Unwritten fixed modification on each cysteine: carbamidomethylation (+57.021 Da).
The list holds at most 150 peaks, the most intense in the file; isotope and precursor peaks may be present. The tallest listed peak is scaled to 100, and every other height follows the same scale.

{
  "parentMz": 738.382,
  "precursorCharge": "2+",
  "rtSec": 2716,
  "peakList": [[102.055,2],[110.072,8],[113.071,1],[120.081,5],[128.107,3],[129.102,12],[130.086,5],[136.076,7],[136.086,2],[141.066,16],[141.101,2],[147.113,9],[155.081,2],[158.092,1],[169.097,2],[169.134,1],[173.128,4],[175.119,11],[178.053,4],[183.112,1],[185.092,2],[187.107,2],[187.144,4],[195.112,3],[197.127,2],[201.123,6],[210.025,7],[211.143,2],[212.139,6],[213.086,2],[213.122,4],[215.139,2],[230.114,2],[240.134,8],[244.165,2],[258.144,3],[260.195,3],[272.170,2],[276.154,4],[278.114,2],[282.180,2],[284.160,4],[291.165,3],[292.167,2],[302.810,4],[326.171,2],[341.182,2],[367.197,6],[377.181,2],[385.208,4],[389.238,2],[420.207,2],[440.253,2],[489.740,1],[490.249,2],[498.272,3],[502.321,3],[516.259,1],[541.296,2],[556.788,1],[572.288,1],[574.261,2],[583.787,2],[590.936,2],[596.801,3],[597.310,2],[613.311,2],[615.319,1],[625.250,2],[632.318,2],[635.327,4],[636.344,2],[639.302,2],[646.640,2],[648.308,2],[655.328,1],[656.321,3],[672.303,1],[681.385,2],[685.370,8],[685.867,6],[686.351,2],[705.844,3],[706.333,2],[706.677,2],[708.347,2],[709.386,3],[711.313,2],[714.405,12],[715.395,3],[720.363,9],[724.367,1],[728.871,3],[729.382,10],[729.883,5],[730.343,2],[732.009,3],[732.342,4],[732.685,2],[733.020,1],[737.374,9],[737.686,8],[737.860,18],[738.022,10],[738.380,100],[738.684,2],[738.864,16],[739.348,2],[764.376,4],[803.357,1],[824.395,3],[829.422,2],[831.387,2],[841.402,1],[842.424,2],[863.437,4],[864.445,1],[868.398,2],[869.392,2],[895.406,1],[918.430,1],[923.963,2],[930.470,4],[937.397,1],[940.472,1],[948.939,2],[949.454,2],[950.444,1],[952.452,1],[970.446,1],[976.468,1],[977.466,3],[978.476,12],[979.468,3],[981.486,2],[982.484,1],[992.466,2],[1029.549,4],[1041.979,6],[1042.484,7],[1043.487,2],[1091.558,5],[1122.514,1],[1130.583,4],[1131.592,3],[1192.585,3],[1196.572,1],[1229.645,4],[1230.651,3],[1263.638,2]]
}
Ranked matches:
- (+42.01)-LGATIDVEHSHVR, probability 80%
Observed mass: 1474.749 Da
Assignments:
imm(E) 102.055
imm(H) 110.072
a1 128.107
y1-NH3 158.092
y1 175.119
b2-H2O 195.112
b2 213.122
int. GAT 230.114
b3 284.160
b4-H2O 367.197
b4 385.208
b9++ 489.740
y4 498.272
y10++ 596.801
b6 613.311
y11++ 632.318
y5 635.327
parent-H2O++ 729.382
parent-H2O++ 13C 729.883
parent++ 738.380
y6 764.376
y7 863.437
y7 13C 864.445
b9 978.476
y9 1091.558
y10 1192.585
y11 1263.638

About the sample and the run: The sample is from Mus musculus. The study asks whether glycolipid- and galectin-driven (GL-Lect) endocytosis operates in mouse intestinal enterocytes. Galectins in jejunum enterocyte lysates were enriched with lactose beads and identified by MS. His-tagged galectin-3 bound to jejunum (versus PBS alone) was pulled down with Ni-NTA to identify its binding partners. Experimental condition: strain: C57BL/6; material: jejunum enterocytes. The peptides result from digestion with trypsin. The experiment used HCD for fragmentation.